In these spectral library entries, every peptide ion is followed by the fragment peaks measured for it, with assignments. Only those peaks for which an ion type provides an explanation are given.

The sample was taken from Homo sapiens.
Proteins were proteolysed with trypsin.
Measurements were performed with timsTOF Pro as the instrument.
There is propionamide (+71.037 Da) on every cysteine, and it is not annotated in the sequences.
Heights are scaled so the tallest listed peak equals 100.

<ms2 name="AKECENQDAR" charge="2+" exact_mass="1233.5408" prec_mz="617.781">
<x>906.3843 1035.4154 582.2613 603.2884 732.3271 989.4027 329.1858 246.1568 1017.4012 609.2689 586.2596 361.1846 311.1718</x>
<intensity>100 74 43 38 32 27 21 19 18 17 12 10 7</intensity>
<annotation>"y7" "y8" "y9^2" "y5" "y6" "b8" "b3" "y2" "y8-H2O" "precursor-NH3^2" "y5-NH3" "y3" "b3-H2O"</annotation>
</ms2>
Assignment confidence: near certain, 99%